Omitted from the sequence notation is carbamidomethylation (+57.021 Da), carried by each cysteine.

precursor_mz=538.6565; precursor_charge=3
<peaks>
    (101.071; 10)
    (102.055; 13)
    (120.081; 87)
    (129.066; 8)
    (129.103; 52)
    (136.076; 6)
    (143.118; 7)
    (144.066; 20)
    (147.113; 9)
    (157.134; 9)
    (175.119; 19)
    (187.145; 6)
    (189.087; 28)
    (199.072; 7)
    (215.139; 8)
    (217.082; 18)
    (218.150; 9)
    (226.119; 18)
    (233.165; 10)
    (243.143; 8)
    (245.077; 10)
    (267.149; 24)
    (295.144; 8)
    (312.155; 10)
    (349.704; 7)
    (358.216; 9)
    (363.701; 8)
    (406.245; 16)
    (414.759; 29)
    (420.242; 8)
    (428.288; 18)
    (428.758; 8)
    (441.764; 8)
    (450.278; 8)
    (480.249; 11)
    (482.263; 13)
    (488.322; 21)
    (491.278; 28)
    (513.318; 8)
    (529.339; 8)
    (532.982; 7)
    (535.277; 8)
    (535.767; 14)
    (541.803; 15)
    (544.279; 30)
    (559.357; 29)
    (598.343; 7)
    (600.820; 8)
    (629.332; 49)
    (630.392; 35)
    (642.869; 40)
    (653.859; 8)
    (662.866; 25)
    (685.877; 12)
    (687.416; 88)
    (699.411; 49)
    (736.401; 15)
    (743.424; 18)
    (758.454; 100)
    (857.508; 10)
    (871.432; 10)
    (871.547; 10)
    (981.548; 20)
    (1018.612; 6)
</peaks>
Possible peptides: {"KNKPQFLAGAASLLR": "99%"}
Formula: C73H124N22O19
Monoisotopic mass: 1612.9413 Da
Precursor mass error: +3.9 ppm
Share of listed intensity explained: 40%
Bonds covered: 9 of 14
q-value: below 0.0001
Precursor neutral mass: 1612.948 Da
Peak annotations: 175.119 y1 | 488.322 y4 | 559.357 y5 | 630.392 y6 | 687.416 y7 | 758.454 y8 | 871.547 y9 | 1018.612 y10 | 243.143 b2 | 743.424 b6 | 428.758 b7(2+) | 226.119 b2-17 | 450.278 b4-18 | 363.701 b6-17(2+) | 420.242 b7-17(2+) | 598.343 b12-18(2+) | 532.982 parent-17(3+) | 101.071 Imm-Q | 120.081 Imm-F

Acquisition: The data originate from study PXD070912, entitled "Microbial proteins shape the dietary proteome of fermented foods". The protease used was trypsin. Tandem mass spectra were obtained on Orbitrap Exploris 480 by means of HCD fragmentation.